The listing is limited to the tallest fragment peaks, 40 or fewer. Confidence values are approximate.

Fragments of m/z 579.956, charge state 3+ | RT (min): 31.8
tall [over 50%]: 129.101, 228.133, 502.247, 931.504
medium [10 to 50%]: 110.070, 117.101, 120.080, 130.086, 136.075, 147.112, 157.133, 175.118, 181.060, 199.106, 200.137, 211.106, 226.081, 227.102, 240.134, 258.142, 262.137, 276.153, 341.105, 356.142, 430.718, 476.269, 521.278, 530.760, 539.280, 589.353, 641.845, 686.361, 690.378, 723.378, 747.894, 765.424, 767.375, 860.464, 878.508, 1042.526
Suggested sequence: ENDPLRTPEALPEEK
Estimated confidence: confident, 99%
Modified residues: none; Calculated monoisotopic mass: 1736.8581 Da; Bond coverage: 7 of 14; Organism: Homo sapiens; Neutral mass: 1736.846 Da; Stretches of unproven order: E1-N2, L5-E9, A10-L11, P12-E13
What each peak is: 502.247: y4; 129.101: y1-H2O; 690.378: y12(2+); 147.112: y1; 226.081: b2-H2O; 276.153: y2; 258.142: y2-H2O; 356.142: internal PEE; 130.086: y1-NH3; 686.361: y6; 747.894: y13(2+); 341.105: b3-H2O; 641.845: y11(2+)
Probable second peptide in the scan: VQAGDVITIDK (2+, m/z 579.82): 228.133: b2; 262.137: y2; 476.269: y4; 589.353: y5; 860.464: y8; 931.504: y9

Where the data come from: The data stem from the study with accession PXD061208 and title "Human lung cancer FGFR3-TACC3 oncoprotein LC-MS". Sample from Homo sapiens. Proteins were subjected to digestion with trypsin. MS instrument: Orbitrap Exploris 480 | fragmentation: HCD.